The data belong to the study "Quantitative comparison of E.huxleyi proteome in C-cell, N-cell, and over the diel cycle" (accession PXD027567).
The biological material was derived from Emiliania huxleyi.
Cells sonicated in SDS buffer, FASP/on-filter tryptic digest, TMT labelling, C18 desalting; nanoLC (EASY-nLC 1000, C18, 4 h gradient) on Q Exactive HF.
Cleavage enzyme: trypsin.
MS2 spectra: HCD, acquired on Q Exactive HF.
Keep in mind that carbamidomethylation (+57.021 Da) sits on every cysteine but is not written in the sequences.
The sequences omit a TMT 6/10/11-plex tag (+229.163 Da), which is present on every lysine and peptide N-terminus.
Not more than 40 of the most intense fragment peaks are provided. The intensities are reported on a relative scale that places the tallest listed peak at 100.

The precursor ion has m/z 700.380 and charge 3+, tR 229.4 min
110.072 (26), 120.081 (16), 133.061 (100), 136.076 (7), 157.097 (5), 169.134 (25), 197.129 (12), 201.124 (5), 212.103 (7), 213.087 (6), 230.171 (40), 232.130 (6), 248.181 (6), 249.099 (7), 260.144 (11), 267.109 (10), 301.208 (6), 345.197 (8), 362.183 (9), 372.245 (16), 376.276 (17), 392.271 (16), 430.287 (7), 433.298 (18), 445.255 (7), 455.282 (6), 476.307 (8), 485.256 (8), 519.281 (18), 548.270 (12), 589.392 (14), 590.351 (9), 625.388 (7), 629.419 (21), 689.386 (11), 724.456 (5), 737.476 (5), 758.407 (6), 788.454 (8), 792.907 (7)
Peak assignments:
* 133.061 = y(1)+ +N
* 232.130 = y(2)+ +V
* 301.208 = b(1)+ +A
* 372.245 = b(2)+ +A
* 519.281 = b(3)+ +M[+15.9949]
* 689.386 = b(5)+ +LG
* 788.454 = b(6)+ +V
* 792.907 = b(13)++
* 455.282 = b(3)-CH4SO+
* 625.388 = b(5)-CH4SO+
* 724.456 = b(6)-CH4SO+
* 110.072 = imm. H
* 230.171 = intact tag
What it could be:
1. AAM[+15.9949]LGVTGCLVHELLGVN, probability 0.90
Intensity explained: 47%; Bonds covered: 8 of 17; Stretches of unproven order: L4-G5, T7-E13, L14-G16